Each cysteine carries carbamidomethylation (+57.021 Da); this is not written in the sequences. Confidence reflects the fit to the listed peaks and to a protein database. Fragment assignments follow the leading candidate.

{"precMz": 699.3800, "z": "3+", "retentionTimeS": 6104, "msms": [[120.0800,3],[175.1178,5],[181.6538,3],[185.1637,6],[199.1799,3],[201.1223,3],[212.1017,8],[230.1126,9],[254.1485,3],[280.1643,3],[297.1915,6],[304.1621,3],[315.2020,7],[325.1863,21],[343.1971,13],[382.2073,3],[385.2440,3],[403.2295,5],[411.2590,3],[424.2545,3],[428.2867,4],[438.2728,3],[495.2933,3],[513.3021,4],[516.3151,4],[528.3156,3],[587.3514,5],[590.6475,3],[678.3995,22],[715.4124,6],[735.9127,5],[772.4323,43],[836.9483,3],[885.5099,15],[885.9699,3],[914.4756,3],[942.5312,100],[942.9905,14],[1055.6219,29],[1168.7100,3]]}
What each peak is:
mz,ion
175.1178,y1 +R
678.3995,y13++
735.9127,y14++ +D
836.9483,y16++ +SD
424.2545,b5
185.1637,a2
120.0800,imm F
Possible sequences:
  VLGGPSDDPFGGLNLVGGLRR	60%
Neutral mass: 2095.118 Da
Apparently also in the isolation window: AASLIGLGQALVER/2 at m/z 699.41, with b3 230.1126, y2 304.1621, b4 343.1971, y3 403.2295, b6 513.3021, y4 516.3151, y5 587.3514, y6 715.4124, y7 772.4323, y8 885.5099, y9 942.5312, y10 1055.6219, y11 1168.7100

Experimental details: Source organism: Mycobacterium tuberculosis H37Rv. Proteins were cut into peptides with trypsin. Instrument: Orbitrap Eclipse.